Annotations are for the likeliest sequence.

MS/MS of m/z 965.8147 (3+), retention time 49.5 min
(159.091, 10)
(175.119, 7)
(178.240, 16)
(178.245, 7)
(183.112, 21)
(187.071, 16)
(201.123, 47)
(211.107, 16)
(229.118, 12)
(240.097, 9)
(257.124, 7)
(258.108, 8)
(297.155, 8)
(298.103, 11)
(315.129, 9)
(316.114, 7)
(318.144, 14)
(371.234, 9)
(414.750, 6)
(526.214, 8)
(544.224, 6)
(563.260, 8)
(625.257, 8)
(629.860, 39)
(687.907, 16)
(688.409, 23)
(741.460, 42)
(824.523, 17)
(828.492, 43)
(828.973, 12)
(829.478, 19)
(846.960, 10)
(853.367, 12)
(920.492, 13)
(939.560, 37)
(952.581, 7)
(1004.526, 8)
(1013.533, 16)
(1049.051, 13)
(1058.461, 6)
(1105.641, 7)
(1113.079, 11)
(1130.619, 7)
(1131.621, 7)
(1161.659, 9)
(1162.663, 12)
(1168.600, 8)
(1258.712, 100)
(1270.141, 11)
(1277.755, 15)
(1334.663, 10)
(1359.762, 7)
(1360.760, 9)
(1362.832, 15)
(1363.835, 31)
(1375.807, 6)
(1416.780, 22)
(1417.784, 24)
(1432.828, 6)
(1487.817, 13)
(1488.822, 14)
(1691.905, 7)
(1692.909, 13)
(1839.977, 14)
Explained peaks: 741.460 (y6+) | 371.234 (y6++) | 828.492 (y7+) | 414.750 (y7++) | 1161.659 (y10+) | 1258.712 (y11+) | 629.860 (y11++) | 1359.762 (y12+) | 1416.780 (y13+) | 1487.817 (y14+) | 1691.905 (y16+) | 229.118 (b2+) | 544.224 (b5+) | 1004.526 (y18-NH3++) | 211.107 (b2-H2O+) | 526.214 (b5-H2O+) | 853.367 (b8-H2O+) | 201.123 (a2+) | 187.071 (int(EG)) | 240.097 (int(EQ-H2O)) | 257.124 (int(QQ)) | 258.108 (int(EQ)) | 298.103 (int(EGE-H2O)) | 315.129 (int(GEQ)) | 316.114 (int(EGE)) | 318.144 (int(PGY)) | 159.091 (Imm-W) | 1162.663 (y10+ 13C) | 1360.760 (y12+ 13C) | 1417.784 (y13+ 13C) | 1488.822 (y14+ 13C) | 1692.909 (y16+ 13C)
Possible identities:
#1 EVEGEQQAWFGFAGTPGYLSPEVLRK | 90%
Elemental formula: C133H195N33O40; Precursor mass error: -0.6 ppm; Matched intensity: 58%; Cleavages seen: 10 of 25; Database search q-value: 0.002; Source protein: Calcium/calmodulin-dependent protein kinase type II subunit alpha (CAMK2A, Q9UQM7); Residues: 162-187; Taxon: Homo sapiens; Precursor neutral mass: 2894.422 Da; Cleavage: one end was not made by the enzyme; Residues whose order the peaks leave open: E1-V2, E3-E5, Q6-F10, G11-F12, G17-L19, P21-K26

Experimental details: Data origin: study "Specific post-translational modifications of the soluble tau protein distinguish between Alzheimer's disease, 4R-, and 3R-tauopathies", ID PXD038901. Sample source (organism): Homo sapiens. The study asks whether post-translational modifications of soluble and aggregated tau distinguish Alzheimer's disease, 4R-tauopathies and 3R-tauopathies. Post mortem cortex from Alzheimer's disease, corticobasal degeneration, Pick's disease, frontotemporal lobar degeneration and non-demented control donors was split into sarkosyl-soluble and sarkosyl-insoluble fractions. These were analysed by untargeted and targeted LC-MS/MS. Conditions of this sample: material: post mortem brain cortex. Digestion of the proteins employed trypsin. Instrument: Orbitrap Fusion Lumos, HCD.